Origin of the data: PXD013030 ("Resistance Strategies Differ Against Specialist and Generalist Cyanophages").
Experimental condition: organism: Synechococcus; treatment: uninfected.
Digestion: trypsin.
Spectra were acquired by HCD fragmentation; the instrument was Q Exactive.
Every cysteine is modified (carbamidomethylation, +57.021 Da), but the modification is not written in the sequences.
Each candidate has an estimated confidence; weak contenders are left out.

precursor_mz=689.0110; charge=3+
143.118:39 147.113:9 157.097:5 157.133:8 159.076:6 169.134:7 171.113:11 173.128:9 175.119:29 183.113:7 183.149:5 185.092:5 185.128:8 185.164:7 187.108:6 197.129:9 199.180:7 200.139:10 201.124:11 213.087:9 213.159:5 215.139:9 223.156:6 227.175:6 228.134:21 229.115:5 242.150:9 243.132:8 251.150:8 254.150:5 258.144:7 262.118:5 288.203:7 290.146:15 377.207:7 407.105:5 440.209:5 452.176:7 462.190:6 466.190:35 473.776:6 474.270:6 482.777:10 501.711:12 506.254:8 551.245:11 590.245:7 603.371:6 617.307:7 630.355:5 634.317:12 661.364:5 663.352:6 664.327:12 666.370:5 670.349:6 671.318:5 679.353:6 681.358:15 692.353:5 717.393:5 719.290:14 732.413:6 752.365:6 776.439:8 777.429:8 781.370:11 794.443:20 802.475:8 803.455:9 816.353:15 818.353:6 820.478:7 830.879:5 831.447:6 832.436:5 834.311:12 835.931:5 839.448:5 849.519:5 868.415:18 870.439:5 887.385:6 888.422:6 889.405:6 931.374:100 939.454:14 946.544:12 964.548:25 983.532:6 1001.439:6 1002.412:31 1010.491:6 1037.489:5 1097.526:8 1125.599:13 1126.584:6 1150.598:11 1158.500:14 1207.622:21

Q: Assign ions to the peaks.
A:
175.119 → y1 +R
290.146 → y2 +D
462.190 → y4 +GD
590.245 → y5 +Q
719.290 → y6 +E
834.311 → y7 +D
931.374 → y8 +P
466.190 → y8^2+
1002.412 → y9 +A
501.711 → y9^2+
551.245 → y10^2+ +V
1158.500 → y11 +G
681.358 → b7
794.443 → b8 +L
964.548 → b10 +LG
452.176 → b5-NH3
663.352 → b7-H2O
664.327 → b7-NH3
776.439 → b8-H2O
946.544 → b10-H2O
228.134 → GVA internal

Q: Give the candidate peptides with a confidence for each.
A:
1. QPGDAVLLLGVAPDEQGDDR - secure, 99%

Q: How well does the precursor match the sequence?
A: The calculated value is m/z 689.0114, and the resulting error is -0.6 ppm.

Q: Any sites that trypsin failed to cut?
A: The peptide contains none.

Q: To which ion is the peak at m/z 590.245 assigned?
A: Ion: y5. m/z: 590.245. Corresponds to the last 5 residues (QGDDR), charge 1+.

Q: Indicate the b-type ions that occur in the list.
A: b7, b8 and b10.